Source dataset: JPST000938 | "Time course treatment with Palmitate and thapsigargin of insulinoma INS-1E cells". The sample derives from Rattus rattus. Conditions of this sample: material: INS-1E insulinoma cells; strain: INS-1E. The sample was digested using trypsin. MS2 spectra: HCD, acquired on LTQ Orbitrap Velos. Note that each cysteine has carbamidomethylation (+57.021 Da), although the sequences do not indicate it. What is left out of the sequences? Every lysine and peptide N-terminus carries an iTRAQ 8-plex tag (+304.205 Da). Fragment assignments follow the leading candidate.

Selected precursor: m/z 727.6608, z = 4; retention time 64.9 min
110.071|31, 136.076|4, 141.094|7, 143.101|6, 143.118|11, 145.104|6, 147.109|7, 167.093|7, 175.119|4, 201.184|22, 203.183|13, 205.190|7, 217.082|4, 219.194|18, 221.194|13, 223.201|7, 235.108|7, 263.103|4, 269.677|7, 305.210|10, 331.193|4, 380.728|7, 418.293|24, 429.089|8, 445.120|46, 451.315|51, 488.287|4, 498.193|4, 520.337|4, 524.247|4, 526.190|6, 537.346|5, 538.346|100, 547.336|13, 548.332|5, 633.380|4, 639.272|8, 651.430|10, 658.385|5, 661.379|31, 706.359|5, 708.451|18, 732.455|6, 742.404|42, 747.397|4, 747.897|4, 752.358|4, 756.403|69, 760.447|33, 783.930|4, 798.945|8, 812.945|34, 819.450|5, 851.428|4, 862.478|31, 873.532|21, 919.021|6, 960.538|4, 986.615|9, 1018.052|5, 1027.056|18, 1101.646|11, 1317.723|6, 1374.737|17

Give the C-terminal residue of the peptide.
Lysine, written K.

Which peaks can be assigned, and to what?
110.071: immonium H
217.082: int(SE)
235.108: int(DF-CO)
263.103: int(DF)
269.677: y2++
305.210: whole tag
418.293: b1+
451.315: y1+
520.337: y2-H2O+
538.346: y2+
547.336: b2+
548.332: b2+ isotope
633.380: a3+
651.430: y3+
661.379: b3+
708.451: y4+
732.455: a4+
747.397: b11-H2O++
747.897: b11-NH3++
756.403: b11++
760.447: b4+
812.945: b12++
862.478: b13++
873.532: b5+
919.021: b14++
960.538: b15-H2O++
986.615: b6+
1018.052: y16++
1027.056: b16++
1101.646: b7+
1317.723: b9+
1374.737: b10+

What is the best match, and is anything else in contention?
* LENVLLDSEGHIVLTDFGLSK (confidence 0.99)

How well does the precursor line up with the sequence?
theoretical_mz=727.6626; error=-2.5 ppm.

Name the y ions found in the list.
y1, y2, y3, y4 and y16.

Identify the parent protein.
Ribosomal protein S6 kinase (Rps6ka4, D3ZSB7, Rattus norvegicus), residues 164 to 184.

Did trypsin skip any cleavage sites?
Missed sites: 0.